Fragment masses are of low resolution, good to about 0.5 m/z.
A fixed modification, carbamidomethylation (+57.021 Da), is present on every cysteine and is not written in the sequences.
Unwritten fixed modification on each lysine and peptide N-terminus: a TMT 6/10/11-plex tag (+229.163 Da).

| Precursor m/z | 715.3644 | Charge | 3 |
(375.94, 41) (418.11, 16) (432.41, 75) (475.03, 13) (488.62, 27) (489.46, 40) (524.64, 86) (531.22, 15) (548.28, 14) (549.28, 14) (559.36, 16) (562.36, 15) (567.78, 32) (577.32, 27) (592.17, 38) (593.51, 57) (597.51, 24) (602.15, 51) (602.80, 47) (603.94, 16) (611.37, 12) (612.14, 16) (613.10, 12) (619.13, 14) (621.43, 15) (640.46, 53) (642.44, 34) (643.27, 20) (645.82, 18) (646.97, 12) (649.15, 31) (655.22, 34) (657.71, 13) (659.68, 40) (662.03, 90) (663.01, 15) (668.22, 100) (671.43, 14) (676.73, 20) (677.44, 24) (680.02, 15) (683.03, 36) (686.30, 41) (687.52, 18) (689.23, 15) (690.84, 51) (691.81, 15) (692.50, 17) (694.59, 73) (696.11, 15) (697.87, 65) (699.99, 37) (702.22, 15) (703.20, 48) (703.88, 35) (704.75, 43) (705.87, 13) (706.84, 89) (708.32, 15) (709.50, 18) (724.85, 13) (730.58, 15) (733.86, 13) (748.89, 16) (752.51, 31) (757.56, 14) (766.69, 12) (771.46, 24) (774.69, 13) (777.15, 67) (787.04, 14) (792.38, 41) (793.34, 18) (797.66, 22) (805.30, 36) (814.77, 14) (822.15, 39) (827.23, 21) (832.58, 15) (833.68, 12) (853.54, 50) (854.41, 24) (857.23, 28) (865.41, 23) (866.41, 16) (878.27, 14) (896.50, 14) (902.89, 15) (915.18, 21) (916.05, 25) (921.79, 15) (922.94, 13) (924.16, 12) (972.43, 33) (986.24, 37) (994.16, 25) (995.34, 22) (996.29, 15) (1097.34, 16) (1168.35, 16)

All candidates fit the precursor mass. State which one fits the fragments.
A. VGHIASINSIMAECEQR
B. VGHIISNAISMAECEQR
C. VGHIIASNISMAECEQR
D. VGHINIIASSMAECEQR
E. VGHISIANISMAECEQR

D, which is VGHINIIASSMAECEQR. Match counts for b and y ions: 11 for A, 14 for B, 14 for C, 17 for D and 13 for E.

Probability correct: 95%
Annotation: 375.94 b5++, 432.41 y3 or b6++, 524.64 b8++, 567.78 b9++, 592.17 y4, 611.37 b10++, 697.87 y12++, 709.50 p-H2O+++, 777.15 b13++, 792.38 y6, 793.34 y6 isotope, 857.23 b14++, 921.79 b15++, 1097.34 y9